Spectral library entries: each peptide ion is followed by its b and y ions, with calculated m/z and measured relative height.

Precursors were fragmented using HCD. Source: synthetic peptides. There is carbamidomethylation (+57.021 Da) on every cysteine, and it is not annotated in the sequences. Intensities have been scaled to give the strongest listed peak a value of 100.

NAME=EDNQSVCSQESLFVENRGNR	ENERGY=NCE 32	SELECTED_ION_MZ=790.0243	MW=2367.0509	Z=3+
m=175.119;h=3.06 y1
m=245.077;h=3.69 b2
m=308.667;h=2.51 y5^2
m=346.183;h=1.94 y3
m=359.120;h=3.66 b3
m=373.189;h=2.40 y6^2
m=422.723;h=2.17 y7^2
m=487.178;h=2.72 b4
m=496.257;h=4.88 y8^2
m=552.799;h=2.06 y9^2
m=574.210;h=2.67 b5
m=596.315;h=7.46 y10^2
m=616.327;h=4.09 y5
m=660.836;h=7.50 y11^2
m=673.279;h=0.87 b6
m=724.866;h=8.25 y12^2
m=745.370;h=0.61 y6
m=768.382;h=32.52 y13^2
m=848.397;h=100.00 y14^2
m=897.931;h=46.66 y15^2
m=941.447;h=67.72 y16^2
m=991.507;h=0.59 y8
m=1005.477;h=8.52 y17^2
m=1062.498;h=4.86 y18^2

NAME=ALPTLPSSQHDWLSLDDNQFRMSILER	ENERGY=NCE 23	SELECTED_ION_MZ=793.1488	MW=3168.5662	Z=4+
m=175.119;h=1.96 y1
m=185.128;h=27.17 b2
m=282.181;h=1.24 b3
m=383.229;h=5.87 b4
m=496.313;h=7.48 b5
m=647.340;h=7.15 y10^2
m=667.330;h=0.54 b12^2
m=704.854;h=4.63 y11^2
m=723.872;h=0.53 b13^2
m=759.036;h=3.45 y18^3
m=762.367;h=5.42 y12^2
m=818.909;h=4.29 y13^2
m=830.733;h=1.83 y20^3
m=859.743;h=3.05 y21^3
m=862.425;h=12.73 y14^2
m=892.094;h=100.00 y22^3
m=918.967;h=8.00 y15^2
m=929.789;h=21.69 y23^3
m=963.471;h=12.73 y24^3
m=995.822;h=66.94 y25^3
m=1012.007;h=5.59 y16^2
m=1069.520;h=3.21 y17^2
m=1138.050;h=1.15 y18^2
m=1337.638;h=2.48 y22^2

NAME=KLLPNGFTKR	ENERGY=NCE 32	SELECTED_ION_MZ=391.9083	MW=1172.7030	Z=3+
m=175.119;h=100.00 y1
m=202.634;h=6.02 y3^2
m=276.169;h=8.12 y4^2
m=303.214;h=21.45 y2
m=304.679;h=7.89 y5^2
m=355.270;h=15.76 b3
m=404.262;h=55.18 y3
m=410.227;h=84.13 y7^2
m=452.323;h=12.46 b4
m=466.769;h=10.66 y8^2
m=551.330;h=17.36 y4
m=608.352;h=60.50 y5
m=623.388;h=8.73 b6
m=722.394;h=54.98 y6
m=819.447;h=60.60 y7

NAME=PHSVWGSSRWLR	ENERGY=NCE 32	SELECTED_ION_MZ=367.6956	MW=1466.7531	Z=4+
m=118.063;h=0.67 b2^2
m=175.119;h=25.12 y1
m=235.119;h=62.30 b2
m=288.203;h=5.57 y2
m=315.695;h=0.74 y4^2
m=322.151;h=11.55 b3
m=359.211;h=6.15 y5^2
m=402.727;h=11.70 y6^2
m=421.219;h=4.52 b4
m=431.238;h=100.00 y7^2
m=474.282;h=11.69 y3
m=524.278;h=21.56 y8^2
m=717.415;h=0.23 y5
m=861.469;h=0.41 y7